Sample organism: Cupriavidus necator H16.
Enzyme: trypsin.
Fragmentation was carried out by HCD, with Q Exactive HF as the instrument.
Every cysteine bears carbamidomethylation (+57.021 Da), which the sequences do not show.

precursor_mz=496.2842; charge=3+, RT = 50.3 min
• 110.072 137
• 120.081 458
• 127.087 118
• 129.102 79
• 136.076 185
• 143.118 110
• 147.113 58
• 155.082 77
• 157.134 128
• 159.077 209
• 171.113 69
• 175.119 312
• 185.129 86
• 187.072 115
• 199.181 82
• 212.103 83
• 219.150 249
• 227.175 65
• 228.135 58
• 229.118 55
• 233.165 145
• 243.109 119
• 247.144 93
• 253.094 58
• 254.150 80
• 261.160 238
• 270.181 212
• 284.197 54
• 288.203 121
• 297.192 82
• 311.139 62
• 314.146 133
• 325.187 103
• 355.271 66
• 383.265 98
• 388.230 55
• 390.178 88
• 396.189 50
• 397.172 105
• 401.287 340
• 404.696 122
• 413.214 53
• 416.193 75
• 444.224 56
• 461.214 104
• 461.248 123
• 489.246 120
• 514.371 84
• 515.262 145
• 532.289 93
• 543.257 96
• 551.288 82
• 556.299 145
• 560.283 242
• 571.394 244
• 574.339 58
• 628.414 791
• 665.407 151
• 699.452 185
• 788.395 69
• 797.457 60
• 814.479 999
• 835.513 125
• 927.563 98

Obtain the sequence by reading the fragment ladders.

Precursor m/z = 496.2842, charge = 3+, neutral mass = 1485.831 Da.

y series, read from the C-terminus, starting from water plus a proton (19.018):
y1 175.119: +156.101 = R
y2 288.203: +113.084 = L/I
y3 401.287: +113.084 = L/I
y4 514.371: +113.084 = L/I
y5 571.394: +57.023 = G
y6 628.414: +57.020 = G
y7 699.452: +71.038 = A
y8 814.479: +115.027 = maybe D
y9 927.563: +113.084 = L/I
Subtracting the last y ion from MH+: 559.28 = residues not identified by this step

The b-ion series, read from the N-terminus, with a start of 1.007 (one proton):
b2 247.144: +246.137 = perhaps F + V (order unknown)
b? 489.246: +242.102 = perhaps N + Q (order unknown)
b? 560.283: +71.037 = A
b? 788.395: +228.112 = perhaps D + L/I, or E + V, or M + P (order unknown)

From these steps alone: (246.137 Da)(242.102 Da)AL(115.027 Da)AGGLLLR. Each L may be isoleucine.

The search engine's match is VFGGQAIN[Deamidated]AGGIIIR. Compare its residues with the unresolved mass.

246.137 Da is VF, whose residues add up to 246.137.
242.102 Da is GGQ, whose residues add up to 242.102.
115.027 Da is N[Deamidated], whose residues add up to 115.027.
Peptide mass: 1485.830 Da (calculated).

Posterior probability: 99%
Fragment annotation: imm(F) at 120.081 | internal GI-CO at 143.118 | internal AI-CO at 157.134 | internal N[Deamidated]A-CO at 159.077 | internal GI at 171.113 | y1 at 175.119 | internal AI at 185.129 | internal N[Deamidated]A at 187.072 | internal II-CO at 199.181 | a2 at 219.150 | internal II at 227.175 | internal GGI at 228.135 | internal IN[Deamidated] at 229.118 | internal GGQ at 243.109 | b2 at 247.144 | internal GII at 284.197 | y2 at 288.203 | internal GGQA at 314.146 | internal FGGQ at 390.178 | y3 at 401.287 | a5 at 461.248 | b5 at 489.246 | y4 at 514.371 | a6 at 532.289 | b6-NH3 at 543.257 | b6 at 560.283 | y5 at 571.394 | y6 at 628.414 | y7 at 699.452 | b8 at 788.395 | y8-NH3 at 797.457 | y8 at 814.479 | y9 at 927.563